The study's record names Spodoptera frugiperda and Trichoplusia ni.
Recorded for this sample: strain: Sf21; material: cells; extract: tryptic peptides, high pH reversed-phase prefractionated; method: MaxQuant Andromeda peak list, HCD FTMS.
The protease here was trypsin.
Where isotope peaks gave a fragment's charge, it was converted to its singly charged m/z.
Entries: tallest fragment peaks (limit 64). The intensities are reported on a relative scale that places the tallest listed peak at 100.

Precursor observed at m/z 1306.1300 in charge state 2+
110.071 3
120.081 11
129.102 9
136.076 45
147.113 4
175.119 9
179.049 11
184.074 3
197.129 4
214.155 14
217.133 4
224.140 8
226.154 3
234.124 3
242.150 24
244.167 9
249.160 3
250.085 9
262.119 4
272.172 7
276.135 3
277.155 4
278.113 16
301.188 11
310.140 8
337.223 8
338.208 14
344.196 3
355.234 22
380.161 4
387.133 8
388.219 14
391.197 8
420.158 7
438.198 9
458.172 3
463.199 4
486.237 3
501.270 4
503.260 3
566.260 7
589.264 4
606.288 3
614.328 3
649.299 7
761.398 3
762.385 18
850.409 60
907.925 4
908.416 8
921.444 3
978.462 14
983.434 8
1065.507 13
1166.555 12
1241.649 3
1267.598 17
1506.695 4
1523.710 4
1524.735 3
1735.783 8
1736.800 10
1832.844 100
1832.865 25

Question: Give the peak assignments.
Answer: 147.113 = y1 | 244.167 = y2 | 301.188 = y3 | 388.219 = y4 | 606.288 = y5 | 850.409 = y7 | 921.444 = y8 | 978.462 = y9 | 1065.507 = y10 | 1166.555 = y11 | 1267.598 = y12 | 1523.710 = y14 | 1735.783 = y16 | 1832.844 = y17 | 242.150 = b2 | 355.234 = b3 | 129.102 = y1-H2O | 226.154 = y2-H2O | 589.264 = y5-NH3 | 1506.695 = y14-NH3 | 907.925 = y17-H2O++ | 908.416 = y17-NH3++ | 224.140 = b2-H2O | 337.223 = b3-H2O | 338.208 = b3-NH3 | 501.270 = b4-NH3 | 614.328 = b5-H2O | 761.398 = b6-H2O | 762.385 = b6-NH3 | 214.155 = a2 | 234.124 = internal NF-CO | 249.160 = internal LY-CO | 262.119 = internal NF | 277.155 = internal LY | 278.113 = internal YN | 310.140 = internal PPD | 391.197 = internal LYN | 438.198 = internal PPDQ | 463.199 = internal PFW(+31.99) | 566.260 = internal PPDQQ | 120.081 = Imm-F | 136.076 = Imm-Y | 1736.800 = y16 isotope

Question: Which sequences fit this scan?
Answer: QLLYNFPPDQQTTSGAPFW(+31.99)SGPK [strong]

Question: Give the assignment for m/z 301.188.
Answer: m/z 301.188 is identified as y3, representing the last 3 residues (GPK), charge 1+.